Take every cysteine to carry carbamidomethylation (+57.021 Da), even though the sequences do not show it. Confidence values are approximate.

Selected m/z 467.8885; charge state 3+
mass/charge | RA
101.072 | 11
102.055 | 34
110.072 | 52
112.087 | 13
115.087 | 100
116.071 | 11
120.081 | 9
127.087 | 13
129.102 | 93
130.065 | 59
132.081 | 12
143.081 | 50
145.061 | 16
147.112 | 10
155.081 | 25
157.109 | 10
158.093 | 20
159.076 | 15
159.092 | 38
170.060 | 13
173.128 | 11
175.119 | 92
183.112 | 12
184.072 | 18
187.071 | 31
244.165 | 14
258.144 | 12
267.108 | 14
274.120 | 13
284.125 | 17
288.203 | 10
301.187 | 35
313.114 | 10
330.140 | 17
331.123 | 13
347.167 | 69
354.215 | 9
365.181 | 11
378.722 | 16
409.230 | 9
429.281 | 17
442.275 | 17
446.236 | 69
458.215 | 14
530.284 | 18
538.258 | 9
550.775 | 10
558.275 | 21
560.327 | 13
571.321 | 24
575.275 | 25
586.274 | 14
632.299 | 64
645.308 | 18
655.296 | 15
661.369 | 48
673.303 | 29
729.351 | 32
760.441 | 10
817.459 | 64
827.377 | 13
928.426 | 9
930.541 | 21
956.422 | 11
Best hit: DWRQSPGEVGDR
Estimated confidence: very strong, 99%
Mods: none
Monoisotopic mass: 1400.6433 Da
Source protein: Phostensin (PPP1R18, Q6NYC8)
Species: Homo sapiens
Explained peaks:
imm. Q: 101.072
imm. E: 102.055
imm. R-NH3: 112.087
y1-H2O: 157.109
y1-NH3: 158.093
imm. W: 159.092
y1: 175.119
a2: 274.120
internal PGE: 284.125
y3-NH3: 330.140
y3: 347.167
y7++: 365.181
y4: 446.236
b3: 458.215
y10++: 550.775
a4: 558.275
y5: 575.275
b4: 586.274
y6: 632.299
a5: 645.308
b5-H2O: 655.296
b5: 673.303
y7: 729.351
b7: 827.377
a8: 928.426
b8: 956.422

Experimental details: The material is from Homo sapiens. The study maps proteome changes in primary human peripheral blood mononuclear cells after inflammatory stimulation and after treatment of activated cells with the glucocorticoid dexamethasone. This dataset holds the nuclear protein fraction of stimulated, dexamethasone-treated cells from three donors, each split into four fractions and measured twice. Conditions of this sample: material: peripheral blood mononuclear cells; treatment: inflammatory stimulation plus dexamethasone; extract: nuclear proteins; method: Q Exactive LC-MS/MS. The protein sample was treated with trypsin for digestion. Fragmentation = HCD.